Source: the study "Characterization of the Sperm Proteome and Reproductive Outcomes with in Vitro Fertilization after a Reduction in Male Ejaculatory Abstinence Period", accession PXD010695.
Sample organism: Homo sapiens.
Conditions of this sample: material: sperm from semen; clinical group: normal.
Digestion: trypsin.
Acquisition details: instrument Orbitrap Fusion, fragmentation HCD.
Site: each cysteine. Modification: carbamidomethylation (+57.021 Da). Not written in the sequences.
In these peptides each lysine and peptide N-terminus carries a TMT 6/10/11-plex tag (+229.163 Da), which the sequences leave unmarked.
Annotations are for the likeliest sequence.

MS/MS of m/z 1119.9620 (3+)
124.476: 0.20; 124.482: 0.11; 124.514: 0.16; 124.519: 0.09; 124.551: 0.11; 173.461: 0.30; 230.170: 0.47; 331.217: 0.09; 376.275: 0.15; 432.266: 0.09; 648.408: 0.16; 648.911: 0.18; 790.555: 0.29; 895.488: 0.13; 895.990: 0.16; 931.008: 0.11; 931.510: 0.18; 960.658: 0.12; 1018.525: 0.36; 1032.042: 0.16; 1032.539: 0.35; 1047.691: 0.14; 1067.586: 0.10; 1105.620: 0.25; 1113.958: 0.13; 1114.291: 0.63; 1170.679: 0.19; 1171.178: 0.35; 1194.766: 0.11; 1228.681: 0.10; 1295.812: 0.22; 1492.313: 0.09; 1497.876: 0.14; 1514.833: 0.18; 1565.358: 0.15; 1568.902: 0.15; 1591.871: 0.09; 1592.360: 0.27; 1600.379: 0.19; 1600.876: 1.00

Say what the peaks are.
p-NH3^3+ (1114.29), tag ion (230.17), b7 (1018.53), y16^2+ iso1 (1171.18), b15^2+ iso1 (1032.54), y3 (790.56), y8 (1295.81), y16^2+ (1170.68), y8^2+ iso1 (648.91), b13^2+ iso1 (931.51), y8^2+ (648.41), b12^2+ iso1 (895.99), b15^2+ (1032.04), y1 (376.28), y11 (1568.90), y6 (1047.69), y10 (1497.88), b12^2+ (895.49), p-H2O^3+ (1113.96), y5 (960.66), b13^2+ (931.01), y7 (1194.77), b1 (331.22), b2 (432.27)

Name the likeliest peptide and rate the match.
1) TTQETIDKTANQASDTFSGIGKK	0.99

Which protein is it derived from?
Adipogenesis regulatory factor (ADIRF, Q15847), residues 49 to 71.

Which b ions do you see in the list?
b1, b2, b7, b12, b13 and b15.